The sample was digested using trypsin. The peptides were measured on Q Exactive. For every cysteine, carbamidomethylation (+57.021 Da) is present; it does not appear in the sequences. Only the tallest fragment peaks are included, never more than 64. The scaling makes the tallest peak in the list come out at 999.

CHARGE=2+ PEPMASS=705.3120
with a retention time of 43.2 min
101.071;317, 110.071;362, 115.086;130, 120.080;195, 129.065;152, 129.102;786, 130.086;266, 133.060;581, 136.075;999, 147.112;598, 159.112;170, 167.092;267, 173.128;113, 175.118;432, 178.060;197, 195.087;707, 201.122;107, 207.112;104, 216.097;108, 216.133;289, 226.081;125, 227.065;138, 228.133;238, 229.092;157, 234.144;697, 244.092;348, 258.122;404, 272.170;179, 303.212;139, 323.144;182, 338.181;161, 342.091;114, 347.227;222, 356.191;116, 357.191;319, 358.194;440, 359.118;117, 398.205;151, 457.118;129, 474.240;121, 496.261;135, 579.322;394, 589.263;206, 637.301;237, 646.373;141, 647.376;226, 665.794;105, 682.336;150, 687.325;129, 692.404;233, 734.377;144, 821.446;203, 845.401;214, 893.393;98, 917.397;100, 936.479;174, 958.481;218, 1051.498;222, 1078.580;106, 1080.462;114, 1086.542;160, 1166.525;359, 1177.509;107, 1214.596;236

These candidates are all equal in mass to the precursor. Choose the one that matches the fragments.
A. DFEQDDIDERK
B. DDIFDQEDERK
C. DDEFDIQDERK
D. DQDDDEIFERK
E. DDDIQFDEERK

The peptide is DQDDDEIFERK (D). The b and y ion matches total 2 for A, 2 for B, 3 for C, 10 for D and 2 for E.

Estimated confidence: high, 98%
Peaks accounted for:
  101.071 immonium Q
  120.080 immonium F
  129.102 y1-H2O
  130.086 y1-NH3
  147.112 y1
  216.097 a2
  226.081 b2-H2O
  227.065 b2-NH3
  244.092 b2
  303.212 y2
  342.091 b3-NH3
  359.118 b3
  457.118 b4-NH3
  579.322 y4
  692.404 y5
  821.446 y6
  936.479 y7
  1051.498 y8
  1166.525 y9